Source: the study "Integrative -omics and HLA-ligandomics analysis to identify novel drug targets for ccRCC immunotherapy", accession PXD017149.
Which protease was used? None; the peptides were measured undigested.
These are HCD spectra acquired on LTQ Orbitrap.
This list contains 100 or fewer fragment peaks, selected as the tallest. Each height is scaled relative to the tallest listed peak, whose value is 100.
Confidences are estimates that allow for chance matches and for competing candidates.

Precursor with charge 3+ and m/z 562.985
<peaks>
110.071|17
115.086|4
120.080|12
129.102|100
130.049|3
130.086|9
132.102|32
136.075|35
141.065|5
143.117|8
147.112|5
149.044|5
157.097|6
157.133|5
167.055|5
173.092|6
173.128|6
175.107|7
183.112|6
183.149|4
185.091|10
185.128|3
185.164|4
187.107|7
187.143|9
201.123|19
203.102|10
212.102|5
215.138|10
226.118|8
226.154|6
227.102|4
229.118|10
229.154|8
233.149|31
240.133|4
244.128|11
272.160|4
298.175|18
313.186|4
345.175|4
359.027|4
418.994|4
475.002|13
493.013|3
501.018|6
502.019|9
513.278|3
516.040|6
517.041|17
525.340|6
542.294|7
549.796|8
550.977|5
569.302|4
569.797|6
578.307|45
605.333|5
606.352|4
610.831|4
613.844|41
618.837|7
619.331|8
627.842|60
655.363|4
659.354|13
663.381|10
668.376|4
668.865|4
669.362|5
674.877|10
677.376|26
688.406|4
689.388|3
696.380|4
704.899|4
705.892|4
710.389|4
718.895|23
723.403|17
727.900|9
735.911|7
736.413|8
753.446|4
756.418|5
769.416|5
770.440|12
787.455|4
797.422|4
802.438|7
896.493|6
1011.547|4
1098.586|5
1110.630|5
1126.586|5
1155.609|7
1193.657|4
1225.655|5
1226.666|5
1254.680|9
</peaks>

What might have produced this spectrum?
KDTLTSRPAQGVVTTL
Probability correct: 0.99

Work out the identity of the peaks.
132.102 (y1), 173.092 (b3^2), 215.138 (y2-H2O), 226.118 (b2-H2O), 227.102 (b2-NH3), 233.149 (y2), 244.128 (b2), 345.175 (b3), 549.796 (b10^2), 569.302 (b11-H2O^2), 569.797 (b11-NH3^2), 578.307 (b11^2), 618.837 (b12-H2O^2), 619.331 (b12-NH3^2), 627.842 (b12^2), 668.376 (b13-H2O^2), 668.865 (b13-NH3^2), 669.362 (b13-NH3^2 M+1), 677.376 (b13^2), 718.895 (b14-H2O^2), 727.900 (b14^2), 769.416 (b15-H2O^2), 770.440 (y8-H2O), 802.438 (b7), 1098.586 (b10), 1110.630 (y11-H2O), 1155.609 (b11), 1254.680 (b12)

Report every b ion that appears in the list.
b2, b3, b7, b10, b11, b12, b13 and b14.

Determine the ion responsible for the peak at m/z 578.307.
mz=578.307; ion=b11^2; description=the first 11 residues (KDTLTSRPAQG), charge 2+